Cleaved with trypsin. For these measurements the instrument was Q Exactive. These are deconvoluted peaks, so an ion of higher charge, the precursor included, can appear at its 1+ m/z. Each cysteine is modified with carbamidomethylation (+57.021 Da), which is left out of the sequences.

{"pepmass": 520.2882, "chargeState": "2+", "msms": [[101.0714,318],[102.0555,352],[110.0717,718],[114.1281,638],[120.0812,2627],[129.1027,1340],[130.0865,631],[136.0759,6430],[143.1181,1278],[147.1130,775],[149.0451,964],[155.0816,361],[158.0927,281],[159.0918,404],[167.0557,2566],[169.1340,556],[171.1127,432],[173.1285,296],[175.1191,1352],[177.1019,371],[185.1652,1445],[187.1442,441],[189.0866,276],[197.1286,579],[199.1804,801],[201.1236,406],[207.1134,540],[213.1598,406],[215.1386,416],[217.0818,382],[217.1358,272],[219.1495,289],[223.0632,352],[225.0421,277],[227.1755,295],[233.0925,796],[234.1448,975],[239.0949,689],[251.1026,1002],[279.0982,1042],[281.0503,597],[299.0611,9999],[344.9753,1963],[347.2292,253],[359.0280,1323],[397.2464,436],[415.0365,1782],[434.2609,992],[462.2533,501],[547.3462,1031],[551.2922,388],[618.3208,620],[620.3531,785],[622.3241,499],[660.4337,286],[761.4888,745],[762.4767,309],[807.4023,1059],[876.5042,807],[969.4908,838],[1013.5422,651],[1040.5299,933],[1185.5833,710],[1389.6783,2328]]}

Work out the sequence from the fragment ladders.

The precursor has m/z 520.2882 and charge 2+, which gives a neutral mass of 1038.562 Da.

y ions: C-terminus first, starting mass water plus a proton (19.018):
y1 147.1130: +128.0952 = K
y2 234.1448: +87.0318 = S
y3 347.2292: +113.0844 = L/I
y4 434.2609: +87.0317 = S
y5 547.3462: +113.0853 = L/I
y6 660.4337: +113.0875 = L/I
y8 876.5042: +216.0705 = possibly D + T, or E + S (order not shown)
Intact peptide (MH+) less the final y ion: 163.06 = Y

From these steps alone: Y{216.0705}LLSLSK. L = Leu or Ile.

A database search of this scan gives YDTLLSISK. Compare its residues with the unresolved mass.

- DT: calculated 216.075, observed 216.0705
Its calculated mass is 1038.560 Da, and the precursor gives 1038.562.

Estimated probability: 0.99
Interpreted peaks: 147.1130 = y1+ | 234.1448 = y2+ | 347.2292 = y3+ | 434.2609 = y4+ | 547.3462 = y5+ | 660.4337 = y6+ | 876.5042 = y8+ | 279.0982 = b2+ | 129.1027 = y1-H2O+ | 130.0865 = y1-NH3+ | 251.1026 = a2+ | 136.0759 = immonium Y